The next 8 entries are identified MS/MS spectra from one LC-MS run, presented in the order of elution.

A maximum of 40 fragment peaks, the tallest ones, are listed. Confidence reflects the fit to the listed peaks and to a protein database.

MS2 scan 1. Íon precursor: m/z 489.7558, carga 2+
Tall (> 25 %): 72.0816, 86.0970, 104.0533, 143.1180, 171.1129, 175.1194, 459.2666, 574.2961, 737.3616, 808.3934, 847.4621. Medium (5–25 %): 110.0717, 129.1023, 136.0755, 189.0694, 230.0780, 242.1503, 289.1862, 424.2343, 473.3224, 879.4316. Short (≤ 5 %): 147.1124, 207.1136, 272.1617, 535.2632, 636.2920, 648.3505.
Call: VAAYDGLNR, 0.99
PTMs: none
Chemical formula: C42H67N13O14
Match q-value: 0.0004
Protein match: Soluble pyridine nucleotide transhydrogenase (sthA, Q88KY8)
Stretches of unproven order: G6-N8
Peaks accounted for:
72.0816 immonium V
86.0970 immonium L/I
136.0755 immonium Y
143.1180 a2
171.1129 b2
175.1194 y1
242.1503 b3
459.2666 y4
574.2961 y5
737.3616 y6
808.3934 y7
879.4316 y8

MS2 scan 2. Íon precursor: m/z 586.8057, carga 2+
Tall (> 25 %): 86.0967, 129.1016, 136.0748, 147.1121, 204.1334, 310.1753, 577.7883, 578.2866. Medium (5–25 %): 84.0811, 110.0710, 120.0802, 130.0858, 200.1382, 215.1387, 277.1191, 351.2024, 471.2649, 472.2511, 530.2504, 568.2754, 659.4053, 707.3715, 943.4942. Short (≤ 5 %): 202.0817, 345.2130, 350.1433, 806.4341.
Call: QTHVDQLFGK, 0.99
PTMs: none
Chemical formula: C52H81N15O16
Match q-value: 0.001
Protein match: Dipeptide ABC transporter-periplasmic binding protein (dppA-I, Q88PG8)
Stretches of unproven order: Q1-T2, D5-L7
Peaks accounted for:
84.0811 immonium K-NH3
86.0967 immonium L/I
110.0710 immonium H
120.0802 immonium F
129.1016 y1-H2O
130.0858 y1-NH3
147.1121 y1
204.1334 y2
350.1433 b3-NH3
351.2024 y3
472.2511 y8++
578.2866 precursor-NH3++
707.3715 y6
806.4341 y7
943.4942 y8

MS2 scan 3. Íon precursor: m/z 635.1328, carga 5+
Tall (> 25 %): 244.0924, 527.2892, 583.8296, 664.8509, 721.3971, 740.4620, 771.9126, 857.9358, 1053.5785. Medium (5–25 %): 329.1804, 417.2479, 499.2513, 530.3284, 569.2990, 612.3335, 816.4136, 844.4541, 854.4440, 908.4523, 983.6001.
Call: AGDIAALIGMKDVTTGDTLC[Carbamidomethyl]NADKPIILER, 0.90
PTMs: carbamidomethylation on C20
Chemical formula: C135H231N37O46S2
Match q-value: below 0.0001
Protein match: Elongation factor G 1 (fusA, Q88QN8)
Stretches of unproven order: A1-D3, I4-A6, G9-T14, G16-D17, C20-A22, D23-K24, P25-I26, L28-R30
Peaks accounted for:
244.0924 b3
417.2479 y3
499.2513 b6
530.3284 y4
612.3335 b7
664.8509 y11++
721.3971 y12++
740.4620 y6
771.9126 y13++
816.4136 y22+++
857.9358 y15++
908.4523 y16++
983.6001 y8

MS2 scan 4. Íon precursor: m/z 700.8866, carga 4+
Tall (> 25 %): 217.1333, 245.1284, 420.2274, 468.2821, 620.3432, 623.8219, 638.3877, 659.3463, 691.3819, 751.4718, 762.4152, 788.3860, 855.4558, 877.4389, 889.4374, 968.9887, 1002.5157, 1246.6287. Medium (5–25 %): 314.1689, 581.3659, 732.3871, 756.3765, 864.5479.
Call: TPLGVIGIIYESRPNVTIDAASLC[Carbamidomethyl]LK, 0.90
PTMs: carbamidomethylation on C24
Chemical formula: C125H210N32O38S
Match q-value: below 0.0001
Protein match: Gamma-glutamyl phosphate reductase (proA, Q88DL4)
Stretches of unproven order: T1-V5, Y10-I18, S22-L23, C24-K26
Peaks accounted for:
420.2274 y3
468.2821 b5
581.3659 b6
620.3432 y5
638.3877 b7
691.3819 y6
751.4718 b8
762.4152 y7
864.5479 b9
877.4389 y8
968.9887 y17++

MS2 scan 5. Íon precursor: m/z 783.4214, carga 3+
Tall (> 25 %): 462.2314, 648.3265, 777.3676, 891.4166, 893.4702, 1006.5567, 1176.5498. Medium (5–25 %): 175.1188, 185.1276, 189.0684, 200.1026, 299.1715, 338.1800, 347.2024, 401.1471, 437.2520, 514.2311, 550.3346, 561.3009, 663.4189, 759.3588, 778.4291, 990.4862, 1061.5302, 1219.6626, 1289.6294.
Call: ALYSPLLNEQGGVIDDLIVYR, 0.90
PTMs: none
Chemical formula: C107H170N26O33
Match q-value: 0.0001
Protein match: Aminomethyltransferase (gcvT, Q88CI7)
Stretches of unproven order: A1-L2, Y3-Q10, G11-V13
Peaks accounted for:
175.1188 y1
185.1276 b2
338.1800 y2
437.2520 y3
550.3346 y4
663.4189 y5
893.4702 y7
1006.5567 y8
1219.6626 y11
Another precursor seems to contribute: GMETIQVAQVIDAVNESVDATR, charge 3, m/z 782.73; its peaks: b2 189.0684, y3 347.2024, y4 462.2314, y5 561.3009, y6 648.3265, y7 777.3676, y8 891.4166, y9 990.4862, y11 1176.5498, y12 1289.6294

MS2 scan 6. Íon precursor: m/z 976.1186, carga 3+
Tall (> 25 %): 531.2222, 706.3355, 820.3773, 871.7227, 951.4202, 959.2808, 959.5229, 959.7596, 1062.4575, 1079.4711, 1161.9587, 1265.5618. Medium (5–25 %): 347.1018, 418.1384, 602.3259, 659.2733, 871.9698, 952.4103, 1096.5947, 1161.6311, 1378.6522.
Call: AC[Carbamidomethyl]DALQSFSPELTQLWQMNPDFAEK, 0.90
PTMs: carbamidomethylation on C2
Chemical formula: C129H192N32O42S2
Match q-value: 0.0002
Protein match: TonB-dependent receptor (PP_4171, Q88FC7)
Stretches of unproven order: A1-D3, S7-Q14, P20-K25
Peaks accounted for:
347.1018 b3
418.1384 b4
531.2222 b5
659.2733 b6
706.3355 y6
820.3773 y7
951.4202 y8
1062.4575 y9-NH3
1079.4711 y9
1265.5618 y10
1378.6522 y11

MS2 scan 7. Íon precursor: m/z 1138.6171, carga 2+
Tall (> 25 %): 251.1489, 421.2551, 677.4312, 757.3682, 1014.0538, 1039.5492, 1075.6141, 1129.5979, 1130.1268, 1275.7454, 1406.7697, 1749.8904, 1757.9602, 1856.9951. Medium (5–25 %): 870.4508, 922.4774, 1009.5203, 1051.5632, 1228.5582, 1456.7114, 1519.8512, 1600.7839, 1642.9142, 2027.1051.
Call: AKVDIDDLMSILTNKMDLIK, 0.90
PTMs: none
Chemical formula: C99H174N24O32S2
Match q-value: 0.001
Protein match: Uncharacterized protein (PP_5576, A0A140FWC7)
Stretches of unproven order: A1-I5, M9-I11, L12-K20
Peaks accounted for:
757.3682 b7
870.4508 b8
1075.6141 y9
1129.5979 precursor-H2O++
1406.7697 y12
1519.8512 y13
1749.8904 y15

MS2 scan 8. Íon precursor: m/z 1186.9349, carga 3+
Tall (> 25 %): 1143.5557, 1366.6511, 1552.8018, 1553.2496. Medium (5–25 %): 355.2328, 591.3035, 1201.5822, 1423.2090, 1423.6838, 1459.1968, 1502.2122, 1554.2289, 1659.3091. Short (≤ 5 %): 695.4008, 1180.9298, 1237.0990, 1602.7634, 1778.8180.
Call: QILVTSALPYANGSIHLGHM[Oxidation]LEYVQTDMWVR, 0.85
PTMs: oxidation on M20
Chemical formula: C160H248N42O46S2
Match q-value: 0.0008
Protein match: Methionine--tRNA ligase (metG, A0A9X8HKA6)
Stretches of unproven order: Q1-I2, T5-S6, L8-Y10, N12-D27, M28-R31
Peaks accounted for:
355.2328 b3
591.3035 y4
695.4008 b7-H2O
1180.9298 precursor-H2O+++
1201.5822 y20++
1237.0990 y21++
1423.6838 y24++
1459.1968 y25++
1553.2496 y27++
1602.7634 y28++
1659.3091 y29++

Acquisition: The biological source of the sample is Pseudomonas putida KT2440. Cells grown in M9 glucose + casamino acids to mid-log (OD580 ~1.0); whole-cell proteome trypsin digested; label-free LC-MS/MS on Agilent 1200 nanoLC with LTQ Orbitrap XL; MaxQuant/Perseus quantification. Conditions of this sample: strain: PaW85 (KT2440 isogenic); material: whole cells; genotype: wild type; medium: M9 glucose + casamino acids; time: mid-log phase. Proteolysis: trypsin. Acquisition was done on LTQ Orbitrap XL.